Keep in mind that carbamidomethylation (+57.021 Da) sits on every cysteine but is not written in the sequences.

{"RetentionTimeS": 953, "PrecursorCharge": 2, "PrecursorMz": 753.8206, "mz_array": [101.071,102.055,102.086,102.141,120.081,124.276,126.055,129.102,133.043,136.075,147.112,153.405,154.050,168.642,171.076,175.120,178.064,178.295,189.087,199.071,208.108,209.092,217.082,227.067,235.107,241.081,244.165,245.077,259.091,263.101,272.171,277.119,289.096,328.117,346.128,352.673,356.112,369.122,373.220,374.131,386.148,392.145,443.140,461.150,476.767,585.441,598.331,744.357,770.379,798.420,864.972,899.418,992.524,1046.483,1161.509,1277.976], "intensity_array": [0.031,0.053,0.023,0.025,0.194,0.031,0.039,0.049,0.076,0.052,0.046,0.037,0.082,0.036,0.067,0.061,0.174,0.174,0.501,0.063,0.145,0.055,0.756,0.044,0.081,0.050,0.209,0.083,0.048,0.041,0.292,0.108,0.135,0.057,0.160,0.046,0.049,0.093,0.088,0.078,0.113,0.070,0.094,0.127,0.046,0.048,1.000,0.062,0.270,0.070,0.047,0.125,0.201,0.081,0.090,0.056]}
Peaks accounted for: 175.120: y1 +R | 272.171: y2 +P | 373.220: y3 +T | 598.331: y5 +PQ | 770.379: y7 +GD | 899.418: y8 +E | 1046.483: y9 +F | 1161.509: y10 +D | 217.082: b2 +SE | 346.128: b3 +E | 461.150: b4 +D | 199.071: b2-H2O | 328.117: b3-H2O | 443.140: b4-H2O | 189.087: a2 | 227.067: internal ED-H2O | 235.107: internal DF-CO | 241.081: internal EE-H2O | 245.077: internal ED | 259.091: internal EE | 263.101: internal DF | 277.119: internal FE | 374.131: internal EDF-H2O | 392.145: internal EDF | 101.071: imm. Q | 102.055: imm. E | 120.081: imm. F
Proposed peptide: SEEDFEGDPQTPR, probability 0.99
Modified residues: none
Molecular formula: C62H91N17O27
Error: -0.3 ppm
Neutral mass: 1505.627 Da
Residues the ladder does not order: S1-E2, G7-D8, P9-Q10

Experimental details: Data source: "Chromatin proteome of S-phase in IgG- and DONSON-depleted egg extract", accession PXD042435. Source species: Xenopus laevis. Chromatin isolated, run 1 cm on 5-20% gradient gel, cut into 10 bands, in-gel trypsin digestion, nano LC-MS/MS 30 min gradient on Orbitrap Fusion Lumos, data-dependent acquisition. Experimental condition: material: egg extract replicating chromatin; fraction: band 06. Proteins were subjected to digestion with trypsin. The instrument was Orbitrap Fusion Lumos.